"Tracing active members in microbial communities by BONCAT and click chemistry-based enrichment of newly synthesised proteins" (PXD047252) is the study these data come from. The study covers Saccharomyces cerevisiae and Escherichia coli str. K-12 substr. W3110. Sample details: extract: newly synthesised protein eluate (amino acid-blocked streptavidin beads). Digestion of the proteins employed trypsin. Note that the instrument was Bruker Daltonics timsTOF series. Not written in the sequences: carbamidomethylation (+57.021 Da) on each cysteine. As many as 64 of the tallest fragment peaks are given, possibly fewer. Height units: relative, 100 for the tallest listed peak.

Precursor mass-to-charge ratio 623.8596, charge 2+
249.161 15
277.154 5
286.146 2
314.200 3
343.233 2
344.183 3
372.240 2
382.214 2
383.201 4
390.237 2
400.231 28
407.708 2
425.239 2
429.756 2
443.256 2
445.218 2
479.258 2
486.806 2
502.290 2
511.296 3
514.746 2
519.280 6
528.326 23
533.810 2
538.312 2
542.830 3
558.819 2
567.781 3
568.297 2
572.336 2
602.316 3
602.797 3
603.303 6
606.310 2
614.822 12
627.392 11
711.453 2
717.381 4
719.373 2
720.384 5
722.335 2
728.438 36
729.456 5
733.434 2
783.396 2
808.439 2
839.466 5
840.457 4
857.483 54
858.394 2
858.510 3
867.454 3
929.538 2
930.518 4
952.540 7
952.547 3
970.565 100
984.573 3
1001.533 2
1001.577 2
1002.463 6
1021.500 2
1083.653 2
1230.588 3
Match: YILETVKPQR
Chance of being right: 0.99
Other candidates: none
Monoisotopic mass: 1245.7081 Da; Precursor mass error: -2.8 ppm; Intensity explained: 72%; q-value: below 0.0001; Protein: Leucine-specific-binding protein (livK, P04816); Residues: 154-163; Observed mass: 1245.705 Da; Order not fixed by the main ion series: P8-R10
Assigned peaks: 970.565 = y8, 857.483 = y7, 728.438 = y6, 400.231 = y3, 528.326 = y4, 249.161 = a2, 627.392 = y5, 519.280 = b4, 277.154 = b2, 839.466 = y7-18, 840.457 = y7-17, 383.201 = y3-17, 952.547 = y8-18, 344.183 = internal-LET, 602.316 = b5-18, 511.296 = y4-17, 314.200 = y5^2+, 390.237 = b3, 533.810 = y9-17^2+, 286.146 = y2-17, 1083.653 = y9